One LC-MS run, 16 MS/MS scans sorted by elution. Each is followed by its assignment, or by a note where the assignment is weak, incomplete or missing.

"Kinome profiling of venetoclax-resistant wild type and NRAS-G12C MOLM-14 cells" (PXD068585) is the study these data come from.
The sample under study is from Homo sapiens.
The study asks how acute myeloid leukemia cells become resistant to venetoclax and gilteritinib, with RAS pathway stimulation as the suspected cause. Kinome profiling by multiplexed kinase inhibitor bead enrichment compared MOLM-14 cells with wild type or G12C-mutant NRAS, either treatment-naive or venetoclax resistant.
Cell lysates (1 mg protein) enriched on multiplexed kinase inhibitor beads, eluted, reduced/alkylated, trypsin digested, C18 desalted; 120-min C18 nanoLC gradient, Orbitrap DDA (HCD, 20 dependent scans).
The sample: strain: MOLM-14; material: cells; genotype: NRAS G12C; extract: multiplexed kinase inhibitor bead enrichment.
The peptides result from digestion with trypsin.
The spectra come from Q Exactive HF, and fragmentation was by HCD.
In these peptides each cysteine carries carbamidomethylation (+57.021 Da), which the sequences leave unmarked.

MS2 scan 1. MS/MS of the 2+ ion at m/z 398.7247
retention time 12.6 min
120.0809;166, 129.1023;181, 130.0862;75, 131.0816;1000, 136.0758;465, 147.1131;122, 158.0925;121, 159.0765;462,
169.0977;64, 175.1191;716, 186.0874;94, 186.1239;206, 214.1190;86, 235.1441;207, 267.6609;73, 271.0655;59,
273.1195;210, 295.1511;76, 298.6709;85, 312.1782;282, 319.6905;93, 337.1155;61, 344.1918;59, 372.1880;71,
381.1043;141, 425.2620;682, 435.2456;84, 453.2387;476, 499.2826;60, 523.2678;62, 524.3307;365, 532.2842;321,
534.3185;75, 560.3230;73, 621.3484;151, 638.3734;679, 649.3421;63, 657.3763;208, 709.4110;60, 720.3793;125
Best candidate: SANVLHR
Match confidence: very high
Matched intensity: 63% | Bond coverage: 6 of 6 | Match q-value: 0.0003 | Precursor neutral mass: 795.435 Da
Assigned peaks: a2 at 131.0816; y1-NH3 at 158.0925; b2 at 159.0765; y1 at 175.1191; AN internal at 186.0874; NV-CO internal at 186.1239; NV internal at 214.1190; b3 at 273.1195; y2-NH3 at 295.1511; y2 at 312.1782; y5^2 at 319.6905; a4 at 344.1918; b4 at 372.1880; y3 at 425.2620; y4 at 524.3307; y5-NH3 at 621.3484; y5 at 638.3734; y6 at 709.4110

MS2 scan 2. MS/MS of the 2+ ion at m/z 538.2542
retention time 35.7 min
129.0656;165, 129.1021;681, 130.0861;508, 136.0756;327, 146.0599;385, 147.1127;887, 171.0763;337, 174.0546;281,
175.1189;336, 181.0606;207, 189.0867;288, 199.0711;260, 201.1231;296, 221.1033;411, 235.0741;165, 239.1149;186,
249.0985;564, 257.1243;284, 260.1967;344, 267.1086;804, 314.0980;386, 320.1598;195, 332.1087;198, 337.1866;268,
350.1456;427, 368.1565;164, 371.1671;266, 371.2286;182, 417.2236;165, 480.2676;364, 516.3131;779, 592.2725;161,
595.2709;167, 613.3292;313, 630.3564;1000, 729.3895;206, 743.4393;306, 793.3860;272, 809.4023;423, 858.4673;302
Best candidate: EHTIEEW(kyn)K
Match confidence: high
Matched intensity: 38% | Bond coverage: 5 of 7 | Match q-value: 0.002 | Precursor neutral mass: 1074.494 Da
Assigned peaks: y1-H2O at 129.1021; y1-NH3 at 130.0861; y1 at 147.1127; a2 at 239.1149; b2-H2O at 249.0985; b2 at 267.1086; y2-NH3 at 320.1598; y2 at 337.1866; b3-H2O at 350.1456; b3 at 368.1565; b5-H2O at 592.2725; y4 at 595.2709; y6 at 809.4023

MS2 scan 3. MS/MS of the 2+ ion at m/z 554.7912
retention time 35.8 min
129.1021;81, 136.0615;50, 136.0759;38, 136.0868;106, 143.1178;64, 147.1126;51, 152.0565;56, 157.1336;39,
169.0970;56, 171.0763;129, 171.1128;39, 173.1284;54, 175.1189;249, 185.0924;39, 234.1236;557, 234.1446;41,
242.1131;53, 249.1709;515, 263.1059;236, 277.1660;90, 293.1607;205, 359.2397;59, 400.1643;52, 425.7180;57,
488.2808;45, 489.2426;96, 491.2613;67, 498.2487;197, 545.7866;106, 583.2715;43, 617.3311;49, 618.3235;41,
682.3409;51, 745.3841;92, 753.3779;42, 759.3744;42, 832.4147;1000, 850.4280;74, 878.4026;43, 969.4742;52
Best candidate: (+26)-IHSQEEALR
Match confidence: moderate
Precursor neutral mass: 1107.568 Da
Assigned peaks: y1 at 175.1189; a2 at 249.1709; b2 at 277.1660; y3 at 359.2397; y4 at 488.2808; parent-H2O^2 at 545.7866; y5 at 617.3311; y6 at 745.3841; y7 at 832.4147; y8 at 969.4742

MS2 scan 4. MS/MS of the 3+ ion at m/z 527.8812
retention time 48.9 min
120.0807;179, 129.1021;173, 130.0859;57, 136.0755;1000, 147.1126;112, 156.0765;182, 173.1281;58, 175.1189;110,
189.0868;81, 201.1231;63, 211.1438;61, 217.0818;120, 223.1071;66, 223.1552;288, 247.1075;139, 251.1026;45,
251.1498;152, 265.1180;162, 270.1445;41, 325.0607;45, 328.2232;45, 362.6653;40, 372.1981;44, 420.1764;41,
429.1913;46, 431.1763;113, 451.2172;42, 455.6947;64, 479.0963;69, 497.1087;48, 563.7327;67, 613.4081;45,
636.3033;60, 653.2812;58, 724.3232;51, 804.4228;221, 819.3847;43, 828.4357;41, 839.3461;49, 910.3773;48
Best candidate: EYYSEADASHCIH
Match confidence: very high
Matched intensity: 52% | Bond coverage: 7 of 12 | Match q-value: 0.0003 | Organism: Homo sapiens | Precursor neutral mass: 1580.622 Da
Assigned peaks: immonium Y at 136.0755; y1 at 156.0765; SE-CO internal at 189.0868; SE internal at 217.0818; YS-CO internal at 223.1071; YS internal at 251.1026; y2-H2O at 251.1498; a2 at 265.1180; y6^2 at 362.6653; y7^2 at 420.1764; y3 at 429.1913; y8^2 at 455.6947; y10^2 at 563.7327; y5 at 653.2812; y6 at 724.3232; y7 at 839.3461; y8 at 910.3773

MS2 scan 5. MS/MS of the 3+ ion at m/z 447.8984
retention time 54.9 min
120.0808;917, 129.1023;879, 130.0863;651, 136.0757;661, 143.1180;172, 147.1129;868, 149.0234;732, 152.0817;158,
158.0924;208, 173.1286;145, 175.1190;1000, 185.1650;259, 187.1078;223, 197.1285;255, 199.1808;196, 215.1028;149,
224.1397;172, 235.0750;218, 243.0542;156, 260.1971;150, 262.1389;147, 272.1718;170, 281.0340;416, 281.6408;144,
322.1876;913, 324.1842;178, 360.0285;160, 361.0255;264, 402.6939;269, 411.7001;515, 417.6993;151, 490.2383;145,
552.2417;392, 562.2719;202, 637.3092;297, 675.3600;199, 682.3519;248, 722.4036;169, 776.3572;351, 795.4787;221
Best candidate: unassigned
Precursor neutral mass: 1340.673 Da

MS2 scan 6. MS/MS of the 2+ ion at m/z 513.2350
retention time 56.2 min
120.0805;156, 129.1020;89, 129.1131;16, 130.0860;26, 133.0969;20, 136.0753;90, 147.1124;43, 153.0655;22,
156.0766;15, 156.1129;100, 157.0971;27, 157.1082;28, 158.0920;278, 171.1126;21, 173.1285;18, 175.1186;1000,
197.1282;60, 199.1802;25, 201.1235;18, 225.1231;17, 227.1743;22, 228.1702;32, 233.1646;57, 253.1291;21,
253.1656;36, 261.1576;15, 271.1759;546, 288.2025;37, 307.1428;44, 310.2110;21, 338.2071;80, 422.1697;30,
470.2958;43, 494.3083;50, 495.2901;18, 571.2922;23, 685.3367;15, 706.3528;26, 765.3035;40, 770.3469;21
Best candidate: FLEDVDCK
Match confidence: moderate
Precursor neutral mass: 1024.455 Da
Assigned peaks: immonium F at 120.0805; y1-H2O at 129.1020; y1-NH3 at 130.0860; y1 at 147.1124; a2 at 233.1646; b2 at 261.1576; y2 at 307.1428; y3 at 422.1697; y6 at 765.3035

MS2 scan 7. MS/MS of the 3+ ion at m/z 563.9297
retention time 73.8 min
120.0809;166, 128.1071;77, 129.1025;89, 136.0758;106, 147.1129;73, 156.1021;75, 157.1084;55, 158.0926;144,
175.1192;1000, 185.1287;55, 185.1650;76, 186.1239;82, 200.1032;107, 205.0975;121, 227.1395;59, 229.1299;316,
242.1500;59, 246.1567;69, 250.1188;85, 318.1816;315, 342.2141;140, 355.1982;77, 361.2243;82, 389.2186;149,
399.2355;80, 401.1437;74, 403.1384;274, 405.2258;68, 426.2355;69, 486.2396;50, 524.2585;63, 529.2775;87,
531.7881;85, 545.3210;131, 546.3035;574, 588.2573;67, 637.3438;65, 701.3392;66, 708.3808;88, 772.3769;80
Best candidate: none found
Precursor neutral mass: 1688.767 Da

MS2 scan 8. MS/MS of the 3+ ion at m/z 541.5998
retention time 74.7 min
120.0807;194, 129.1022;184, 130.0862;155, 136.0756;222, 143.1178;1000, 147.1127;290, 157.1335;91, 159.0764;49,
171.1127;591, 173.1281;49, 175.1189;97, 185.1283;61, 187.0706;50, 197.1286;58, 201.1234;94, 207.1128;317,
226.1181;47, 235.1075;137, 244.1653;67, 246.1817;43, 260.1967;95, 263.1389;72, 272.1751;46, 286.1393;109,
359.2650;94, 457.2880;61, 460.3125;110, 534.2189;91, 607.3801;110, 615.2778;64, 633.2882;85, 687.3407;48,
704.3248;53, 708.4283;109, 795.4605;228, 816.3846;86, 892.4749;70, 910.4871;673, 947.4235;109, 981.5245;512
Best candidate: SFVATGLMEDDGKPR
Match confidence: high
Matched intensity: 17% | Bond coverage: 7 of 14 | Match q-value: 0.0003 | Organism: Homo sapiens | Precursor neutral mass: 1621.778 Da
Assigned peaks: immonium F at 120.0807; y1 at 175.1189; a2 at 207.1128; b2 at 235.1075; y2 at 272.1751; y4 at 457.2880; y6 at 687.3407; y7 at 816.3846; y8 at 947.4235

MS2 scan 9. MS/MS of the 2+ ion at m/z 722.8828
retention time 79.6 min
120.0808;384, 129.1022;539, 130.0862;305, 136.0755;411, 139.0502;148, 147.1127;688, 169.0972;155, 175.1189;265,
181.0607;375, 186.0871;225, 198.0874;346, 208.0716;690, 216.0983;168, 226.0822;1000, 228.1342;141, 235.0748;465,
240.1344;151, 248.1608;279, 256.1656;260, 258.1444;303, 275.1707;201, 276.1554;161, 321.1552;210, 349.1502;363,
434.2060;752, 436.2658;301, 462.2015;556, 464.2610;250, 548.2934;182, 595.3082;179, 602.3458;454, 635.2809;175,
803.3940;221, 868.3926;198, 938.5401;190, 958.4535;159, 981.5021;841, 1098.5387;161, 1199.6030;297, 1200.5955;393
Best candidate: AALAHPFFQDVTK
Match confidence: high
Matched intensity: 32% | Bond coverage: 5 of 12 | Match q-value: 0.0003 | Organism: Homo sapiens | Precursor neutral mass: 1443.751 Da
Assigned peaks: immonium F at 120.0808; y1-H2O at 129.1022; y1-NH3 at 130.0862; y1 at 147.1127; y2 at 248.1608; b3 at 256.1656; a5 at 436.2658; b5 at 464.2610; y10^2 at 595.3082; PFFQD internal at 635.2809; y8 at 981.5021; b10 at 1098.5387

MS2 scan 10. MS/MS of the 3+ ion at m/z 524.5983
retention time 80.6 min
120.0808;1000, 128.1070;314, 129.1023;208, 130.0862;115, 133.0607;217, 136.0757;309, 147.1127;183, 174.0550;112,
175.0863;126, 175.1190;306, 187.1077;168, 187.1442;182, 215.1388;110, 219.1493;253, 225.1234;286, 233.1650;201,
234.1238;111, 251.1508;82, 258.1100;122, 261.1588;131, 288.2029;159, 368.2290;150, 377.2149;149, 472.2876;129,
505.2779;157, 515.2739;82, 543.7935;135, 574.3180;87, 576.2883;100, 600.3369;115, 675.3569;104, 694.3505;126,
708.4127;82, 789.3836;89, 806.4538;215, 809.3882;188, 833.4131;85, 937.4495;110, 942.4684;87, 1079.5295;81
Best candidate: VFSSTLQNW(kyn)QTTR
Match confidence: high
Matched intensity: 32% | Bond coverage: 6 of 12 | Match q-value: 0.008 | Organism: Homo sapiens | Precursor neutral mass: 1570.773 Da
Assigned peaks: immonium F at 120.0808; y1 at 175.1190; a2 at 219.1493; y3 at 377.2149; y4 at 505.2779; y9^2 at 576.2883; y6 at 809.3882; y7 at 937.4495

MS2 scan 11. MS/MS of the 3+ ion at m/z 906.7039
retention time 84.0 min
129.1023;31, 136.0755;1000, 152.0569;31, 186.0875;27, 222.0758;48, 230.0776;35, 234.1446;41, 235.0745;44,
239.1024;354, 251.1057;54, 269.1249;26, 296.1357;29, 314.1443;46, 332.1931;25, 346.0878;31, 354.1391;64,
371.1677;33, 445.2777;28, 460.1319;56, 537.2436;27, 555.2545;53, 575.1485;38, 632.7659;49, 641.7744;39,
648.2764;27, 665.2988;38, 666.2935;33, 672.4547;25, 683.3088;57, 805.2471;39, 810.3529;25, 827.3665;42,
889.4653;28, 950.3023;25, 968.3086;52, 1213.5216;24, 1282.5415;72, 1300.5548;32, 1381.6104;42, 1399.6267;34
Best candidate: QGGAGPSQGSGGGTGGSVYTEDNDDDLYG
Match confidence: high
Matched intensity: 76% | Bond coverage: 10 of 28 | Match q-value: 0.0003 | Organism: Homo sapiens | Precursor neutral mass: 2717.090 Da
Assigned peaks: immonium Y at 136.0755; b2 at 186.0875; DN internal at 230.0776; y2 at 239.1024; b4-H2O at 296.1357; b4 at 314.1443; DDD internal at 346.0878; b5-NH3 at 354.1391; b5 at 371.1677; DNDD internal at 460.1319; b7-H2O at 537.2436; b7 at 555.2545; b8-H2O at 665.2988; b8-NH3 at 666.2935; b8 at 683.3088; b10 at 827.3665; b16 at 1213.5216; b17-H2O at 1282.5415; b17 at 1300.5548; b18-H2O at 1381.6104; b18 at 1399.6267

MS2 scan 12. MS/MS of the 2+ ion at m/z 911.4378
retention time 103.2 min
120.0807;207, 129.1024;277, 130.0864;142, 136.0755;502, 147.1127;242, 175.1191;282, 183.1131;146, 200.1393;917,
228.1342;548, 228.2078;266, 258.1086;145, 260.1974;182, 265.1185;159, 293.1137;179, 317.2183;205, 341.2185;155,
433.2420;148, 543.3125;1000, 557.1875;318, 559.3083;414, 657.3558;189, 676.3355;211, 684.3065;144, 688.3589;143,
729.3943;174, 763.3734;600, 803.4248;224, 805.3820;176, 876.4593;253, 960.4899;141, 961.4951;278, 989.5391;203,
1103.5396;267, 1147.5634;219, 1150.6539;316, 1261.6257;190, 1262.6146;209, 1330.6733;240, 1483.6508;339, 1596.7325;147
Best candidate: EYAQNIW(ox)NVEPSDLK
Match confidence: low
Precursor neutral mass: 1820.861 Da
Assigned peaks: y1-H2O at 129.1024; y1-NH3 at 130.0864; immonium Y at 136.0755; y1 at 147.1127; y2 at 260.1974; a2 at 265.1185; b2 at 293.1137; y5 at 559.3083; y6 at 688.3589; y9 at 1103.5396; y11 at 1330.6733

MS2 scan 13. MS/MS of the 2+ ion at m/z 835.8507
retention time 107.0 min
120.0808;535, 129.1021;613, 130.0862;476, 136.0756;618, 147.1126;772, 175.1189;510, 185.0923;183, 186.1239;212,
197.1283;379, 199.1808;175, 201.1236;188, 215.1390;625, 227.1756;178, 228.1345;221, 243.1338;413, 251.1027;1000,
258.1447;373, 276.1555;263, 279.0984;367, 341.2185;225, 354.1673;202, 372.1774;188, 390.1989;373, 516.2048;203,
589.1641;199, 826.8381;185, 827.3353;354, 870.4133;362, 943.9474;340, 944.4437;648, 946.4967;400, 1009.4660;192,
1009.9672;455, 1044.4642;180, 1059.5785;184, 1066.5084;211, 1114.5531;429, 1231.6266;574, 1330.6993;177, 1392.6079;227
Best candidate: DYSNFDQEFLNEK plus a sodium ion in place of a proton (+21.982 Da), site not determined
Match confidence: low
Precursor neutral mass: 1669.687 Da
Assigned peaks: immonium F at 120.0808; y1-H2O at 129.1021; y1-NH3 at 130.0862; immonium Y at 136.0756; y1 at 147.1126; a2 at 251.1027; y2-H2O at 258.1447; y2 at 276.1555; b2 at 279.0984; y3 at 390.1989; parent-NH3^2 at 827.3353; y8 at 1044.4642; y11 at 1392.6079

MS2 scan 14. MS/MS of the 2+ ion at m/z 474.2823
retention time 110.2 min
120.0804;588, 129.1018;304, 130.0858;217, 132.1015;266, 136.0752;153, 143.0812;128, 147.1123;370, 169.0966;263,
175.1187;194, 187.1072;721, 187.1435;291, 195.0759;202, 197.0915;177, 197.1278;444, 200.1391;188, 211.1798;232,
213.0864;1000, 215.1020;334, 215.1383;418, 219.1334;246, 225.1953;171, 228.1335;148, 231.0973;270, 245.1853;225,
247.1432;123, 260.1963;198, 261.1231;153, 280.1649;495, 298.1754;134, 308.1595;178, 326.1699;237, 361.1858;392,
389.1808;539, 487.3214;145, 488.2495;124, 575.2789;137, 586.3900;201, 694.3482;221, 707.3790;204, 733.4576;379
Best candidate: (+26)-STFVNILK
Match confidence: high
Matched intensity: 36% | Bond coverage: 6 of 7 | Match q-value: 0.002 | Organism: Homo sapiens | Precursor neutral mass: 946.550 Da
Assigned peaks: immonium F at 120.0804; y1-H2O at 129.1018; y1-NH3 at 130.0858; y1 at 147.1123; a2 at 187.1072; b2-H2O at 197.0915; b2 at 215.1020; y2 at 260.1963; FVN internal at 361.1858; y4 at 487.3214; b5 at 575.2789; y5 at 586.3900; y6 at 733.4576

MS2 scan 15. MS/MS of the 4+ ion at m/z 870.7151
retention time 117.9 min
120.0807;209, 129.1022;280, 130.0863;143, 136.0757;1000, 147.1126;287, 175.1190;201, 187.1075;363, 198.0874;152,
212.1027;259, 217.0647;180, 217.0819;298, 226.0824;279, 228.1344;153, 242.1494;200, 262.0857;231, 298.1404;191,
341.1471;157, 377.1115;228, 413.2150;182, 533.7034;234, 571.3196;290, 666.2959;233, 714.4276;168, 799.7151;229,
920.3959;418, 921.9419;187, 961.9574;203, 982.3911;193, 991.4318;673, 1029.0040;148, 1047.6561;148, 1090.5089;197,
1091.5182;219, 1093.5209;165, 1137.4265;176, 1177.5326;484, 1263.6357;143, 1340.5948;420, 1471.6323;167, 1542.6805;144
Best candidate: KPVLPALTINPTIAEGPSPTSEGASEANLVDLQK + a sodium ion in place of a proton (+21.982 Da) (site open)
Match confidence: very low
Precursor neutral mass: 3478.831 Da
Assigned peaks: y1-H2O at 129.1022; y1-NH3 at 130.0863; y1 at 147.1126; b10 at 1047.6561

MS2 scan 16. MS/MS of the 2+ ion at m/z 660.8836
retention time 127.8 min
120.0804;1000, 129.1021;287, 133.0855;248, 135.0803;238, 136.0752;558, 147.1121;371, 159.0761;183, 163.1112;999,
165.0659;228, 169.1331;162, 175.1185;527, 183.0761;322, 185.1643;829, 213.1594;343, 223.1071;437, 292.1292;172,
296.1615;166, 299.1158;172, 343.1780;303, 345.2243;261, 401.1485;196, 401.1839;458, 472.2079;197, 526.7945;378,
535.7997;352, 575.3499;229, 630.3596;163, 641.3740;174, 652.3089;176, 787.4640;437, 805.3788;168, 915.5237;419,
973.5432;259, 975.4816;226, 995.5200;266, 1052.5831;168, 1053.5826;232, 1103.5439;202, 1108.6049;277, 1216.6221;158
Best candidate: LVLDSIIW(ox)AFK
Match confidence: very low
Precursor neutral mass: 1319.753 Da
Assigned peaks: immonium F at 120.0804; y1-H2O at 129.1021; y1 at 147.1121; a2 at 185.1643; b2 at 213.1594; y8 at 995.5200; y9 at 1108.6049